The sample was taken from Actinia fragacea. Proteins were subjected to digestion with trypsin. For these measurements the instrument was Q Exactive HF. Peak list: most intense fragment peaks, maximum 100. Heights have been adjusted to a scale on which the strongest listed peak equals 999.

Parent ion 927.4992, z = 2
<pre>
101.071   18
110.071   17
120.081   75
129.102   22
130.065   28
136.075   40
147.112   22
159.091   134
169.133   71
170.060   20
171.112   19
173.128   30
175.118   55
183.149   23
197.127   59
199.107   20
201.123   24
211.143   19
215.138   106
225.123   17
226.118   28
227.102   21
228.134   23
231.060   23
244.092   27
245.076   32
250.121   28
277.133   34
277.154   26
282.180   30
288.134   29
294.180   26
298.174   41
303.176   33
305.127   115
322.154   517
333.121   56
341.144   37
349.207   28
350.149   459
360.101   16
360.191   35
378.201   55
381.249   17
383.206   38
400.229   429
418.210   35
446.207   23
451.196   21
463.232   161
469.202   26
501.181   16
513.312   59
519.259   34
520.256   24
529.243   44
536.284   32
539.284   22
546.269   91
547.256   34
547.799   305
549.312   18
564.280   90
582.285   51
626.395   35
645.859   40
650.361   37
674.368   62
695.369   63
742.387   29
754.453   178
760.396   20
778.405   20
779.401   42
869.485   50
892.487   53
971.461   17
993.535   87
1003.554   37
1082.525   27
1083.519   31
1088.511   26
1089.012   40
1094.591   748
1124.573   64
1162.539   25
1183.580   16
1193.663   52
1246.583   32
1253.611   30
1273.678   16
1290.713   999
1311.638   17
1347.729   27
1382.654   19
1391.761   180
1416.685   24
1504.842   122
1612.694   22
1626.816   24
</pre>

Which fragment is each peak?
175.118 y1 +R | 303.176 y3 +GA | 400.229 y4 +P | 513.312 y5 +I | 626.395 y6 +I | 754.453 y7 +Q | 869.485 y8 +D | 1094.591 y10 +PQ | 547.799 y10²⁺ | 1193.663 y11 +V | 1290.713 y12 +P | 645.859 y12²⁺ | 1391.761 y13 +T | 1504.842 y14 +L | 350.149 b2 +WY | 463.232 b3 +L | 564.280 b4 +T | 760.396 b6 +PV | 383.206 y4-NH3 | 539.284 y10-NH3²⁺ | 1273.678 y12-NH3 | 546.269 b4-H2O | 742.387 b6-H2O | 1082.525 b9-H2O | 1083.519 b9-NH3 | 322.154 a2 | 536.284 a4 | 169.133 int PV-CO | 171.112 int TP-CO | 183.149 int IP-CO | 197.127 int PV | 199.107 int TP | 211.143 int IP | 215.138 int LT | 226.118 int PQ | 244.092 int QD | 277.154 int YL | 294.180 int PVP | 298.174 int TPV | 341.144 int PQD | 360.191 int YLT-H2O | 378.201 int YLT | 381.249 int IIPG | 469.202 int PQDQ | 582.285 int PQDQI | 695.369 int PQDQII | 101.071 imm(Q) | 136.075 imm(Y) | 159.091 imm(W)

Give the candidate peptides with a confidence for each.
* WYLTPVPQDQIIPGAR | confident

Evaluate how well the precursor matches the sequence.
theoretical_mz=927.4991; error=+0.2 ppm.